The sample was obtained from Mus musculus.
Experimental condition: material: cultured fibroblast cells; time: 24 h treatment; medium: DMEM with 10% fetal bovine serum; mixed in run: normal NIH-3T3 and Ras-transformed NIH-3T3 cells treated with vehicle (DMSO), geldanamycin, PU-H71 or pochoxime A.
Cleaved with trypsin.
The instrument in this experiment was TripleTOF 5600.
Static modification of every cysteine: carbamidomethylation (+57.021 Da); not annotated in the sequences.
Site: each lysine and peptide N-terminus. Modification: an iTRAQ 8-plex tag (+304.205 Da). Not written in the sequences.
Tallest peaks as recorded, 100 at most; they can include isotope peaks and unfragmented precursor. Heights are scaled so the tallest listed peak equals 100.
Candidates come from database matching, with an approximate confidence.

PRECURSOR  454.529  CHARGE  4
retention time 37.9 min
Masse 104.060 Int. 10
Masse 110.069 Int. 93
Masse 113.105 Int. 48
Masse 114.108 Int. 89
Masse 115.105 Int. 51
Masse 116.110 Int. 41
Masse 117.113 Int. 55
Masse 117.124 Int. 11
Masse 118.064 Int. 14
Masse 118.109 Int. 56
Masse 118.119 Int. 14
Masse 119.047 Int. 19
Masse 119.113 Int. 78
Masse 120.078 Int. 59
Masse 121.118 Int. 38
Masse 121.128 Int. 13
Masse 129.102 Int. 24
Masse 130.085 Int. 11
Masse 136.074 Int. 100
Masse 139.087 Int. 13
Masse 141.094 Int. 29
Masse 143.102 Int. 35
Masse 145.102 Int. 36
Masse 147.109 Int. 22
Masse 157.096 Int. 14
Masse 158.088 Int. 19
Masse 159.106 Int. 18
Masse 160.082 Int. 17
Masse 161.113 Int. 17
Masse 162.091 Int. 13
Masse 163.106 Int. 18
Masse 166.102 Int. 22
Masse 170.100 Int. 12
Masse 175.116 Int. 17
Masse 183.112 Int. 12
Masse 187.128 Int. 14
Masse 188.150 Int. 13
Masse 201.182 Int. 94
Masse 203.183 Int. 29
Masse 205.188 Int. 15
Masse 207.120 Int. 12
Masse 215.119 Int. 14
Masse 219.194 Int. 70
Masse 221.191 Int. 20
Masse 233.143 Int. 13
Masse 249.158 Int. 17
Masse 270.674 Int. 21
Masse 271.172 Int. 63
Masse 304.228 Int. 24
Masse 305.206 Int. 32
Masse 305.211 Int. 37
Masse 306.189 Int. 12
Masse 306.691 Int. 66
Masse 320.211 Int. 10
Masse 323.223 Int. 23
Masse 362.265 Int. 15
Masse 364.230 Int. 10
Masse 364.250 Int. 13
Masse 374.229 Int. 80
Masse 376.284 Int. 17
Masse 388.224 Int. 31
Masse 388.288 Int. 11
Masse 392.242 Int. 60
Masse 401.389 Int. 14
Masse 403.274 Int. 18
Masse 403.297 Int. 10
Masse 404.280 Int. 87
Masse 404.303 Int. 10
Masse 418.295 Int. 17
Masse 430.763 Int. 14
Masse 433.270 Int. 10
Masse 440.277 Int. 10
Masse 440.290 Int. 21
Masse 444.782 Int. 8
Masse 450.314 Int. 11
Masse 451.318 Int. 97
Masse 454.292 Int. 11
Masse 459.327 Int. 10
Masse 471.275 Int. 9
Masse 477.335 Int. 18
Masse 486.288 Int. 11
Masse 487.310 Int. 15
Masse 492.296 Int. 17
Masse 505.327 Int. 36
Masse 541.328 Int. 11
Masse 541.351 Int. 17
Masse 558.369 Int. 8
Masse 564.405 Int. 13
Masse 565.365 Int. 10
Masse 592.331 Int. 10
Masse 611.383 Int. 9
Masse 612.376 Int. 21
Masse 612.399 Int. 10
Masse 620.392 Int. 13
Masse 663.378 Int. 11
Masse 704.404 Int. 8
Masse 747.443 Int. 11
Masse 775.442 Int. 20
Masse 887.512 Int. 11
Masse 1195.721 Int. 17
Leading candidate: VHAYIISYLK
Confidence: 99%
Chemical formula: C73[13C]14H139N19[15N]2O20
Theoretical neutral mass: 1814.0916 Da
Explained intensity: 44%
Bond coverage: 7 of 9
Marked peaks: 451.318 -> y1; 564.405 -> y2; 364.230 -> y3++; 471.275 -> y9+++; 404.280 -> b1; 271.172 -> b2++; 612.376 -> b3; 306.691 -> b3++; 775.442 -> b4; 388.224 -> b4++; 492.296 -> b6-H2O++; 376.284 -> a1; 747.443 -> a4; 110.069 -> Imm-H; 136.074 -> Imm-Y; 305.211 -> tag ion; 113.105 -> tag reporter; 114.108 -> tag reporter; 115.105 -> tag reporter; 116.110 -> tag reporter; 117.113 -> tag reporter; 118.109 -> tag reporter; 118.119 -> tag reporter; 119.113 -> tag reporter; 121.118 -> tag reporter